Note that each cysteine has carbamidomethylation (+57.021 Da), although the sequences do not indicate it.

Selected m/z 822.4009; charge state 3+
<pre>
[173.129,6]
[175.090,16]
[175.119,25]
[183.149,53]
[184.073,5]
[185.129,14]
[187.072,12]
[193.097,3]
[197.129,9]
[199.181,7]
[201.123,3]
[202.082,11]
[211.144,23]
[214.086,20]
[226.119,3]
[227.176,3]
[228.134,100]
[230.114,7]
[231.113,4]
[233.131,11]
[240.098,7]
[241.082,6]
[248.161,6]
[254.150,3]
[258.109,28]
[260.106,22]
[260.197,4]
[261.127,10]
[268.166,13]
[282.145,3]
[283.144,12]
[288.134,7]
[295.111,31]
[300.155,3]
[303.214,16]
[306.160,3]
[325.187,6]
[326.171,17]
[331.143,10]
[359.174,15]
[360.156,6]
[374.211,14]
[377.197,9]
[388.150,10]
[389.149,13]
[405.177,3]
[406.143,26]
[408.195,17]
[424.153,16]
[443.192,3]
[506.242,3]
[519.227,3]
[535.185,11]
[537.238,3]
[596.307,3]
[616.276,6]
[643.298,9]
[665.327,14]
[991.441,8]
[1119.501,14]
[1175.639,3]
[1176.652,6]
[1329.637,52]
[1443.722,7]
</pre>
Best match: [Carbamyl]-LAMQEFM[Oxidation]ILPIGASNFHEAMR
Probability: 85%
Other candidates: none in contention
PTMs: carbamylation on the N-terminus and oxidation on M7 | Precursor mass error: +4.3 ppm | Matched intensity: 45% | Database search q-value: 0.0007
Assigned peaks:
ion	m/z
y1	175.119
y2	306.160
y3	377.197
y4	506.242
y5	643.298
y8	991.441
y10	1119.501
y12	1329.637
y12^2+	665.327
b2	228.134
b3	359.174
b5	616.276
int(PIG)	268.166
int(AMQ)	331.143
int(M[Oxidation]IL)	374.211
int(MQE)	389.149
int(QEF)	405.177
int(EFM[Oxidation]-18)	406.143
int(FM[Oxidation]I)	408.195
int(EFM[Oxidation])	424.153
int(EFM[Oxidation]I)	537.238

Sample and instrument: The proteins underwent trypsin digestion. The spectra come from Q Exactive, and fragmentation was by HCD.